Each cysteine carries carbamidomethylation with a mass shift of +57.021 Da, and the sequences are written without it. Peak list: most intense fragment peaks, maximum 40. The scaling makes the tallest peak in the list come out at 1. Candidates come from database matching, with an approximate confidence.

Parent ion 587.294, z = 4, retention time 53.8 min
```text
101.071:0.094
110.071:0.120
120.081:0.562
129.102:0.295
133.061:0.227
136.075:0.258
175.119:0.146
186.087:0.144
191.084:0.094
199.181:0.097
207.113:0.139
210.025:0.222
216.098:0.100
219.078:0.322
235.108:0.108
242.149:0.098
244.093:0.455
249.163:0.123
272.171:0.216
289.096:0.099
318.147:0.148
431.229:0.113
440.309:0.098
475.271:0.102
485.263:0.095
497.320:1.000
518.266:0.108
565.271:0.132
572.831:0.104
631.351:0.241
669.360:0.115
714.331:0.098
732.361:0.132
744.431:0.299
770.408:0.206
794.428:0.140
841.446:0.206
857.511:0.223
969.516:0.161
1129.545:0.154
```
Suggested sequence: DQIGVSGGVASFVCQATGDPKPR
Estimated confidence: 90%
Modifications: only the fixed ones
Calculated monoisotopic mass: 2345.1434 Da
Share of listed intensity explained: 55%
Bond coverage: 10 of 22
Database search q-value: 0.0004
Measured neutral mass: 2345.147 Da
Residues whose order the peaks leave open: D1-Q2, I3-G8, V9-V13, G18-D19, P20-K21
Ion assignments:
```text
101.071:0.094 Imm-Q
110.071:0.120 ?
120.081:0.562 Imm-F
129.102:0.295 ?
133.061:0.227 ?
136.075:0.258 ?
175.119:0.146 y1
186.087:0.144 ?
191.084:0.094 ?
199.181:0.097 ?
207.113:0.139 int. SF-CO
210.025:0.222 ?
216.098:0.100 a2
219.078:0.322 ?
235.108:0.108 int. SF
242.149:0.098 int. QI
244.093:0.455 b2
249.163:0.123 y4++
272.171:0.216 y2
289.096:0.099 int. CQ
318.147:0.148 ?
431.229:0.113 ?
440.309:0.098 ?
475.271:0.102 ?
485.263:0.095 y9++
497.320:1.000 y4
518.266:0.108 ?
565.271:0.132 y10++
572.831:0.104 ?
631.351:0.241 ?
669.360:0.115 y6
714.331:0.098 b8
732.361:0.132 ?
744.431:0.299 ?
770.408:0.206 y7
794.428:0.140 ?
841.446:0.206 y8
857.511:0.223 ?
969.516:0.161 y9
1129.545:0.154 y10
```

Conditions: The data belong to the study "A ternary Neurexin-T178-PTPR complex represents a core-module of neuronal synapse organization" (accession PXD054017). Species in the dataset: Mus musculus and Rattus norvegicus. Digestion enzyme: trypsin.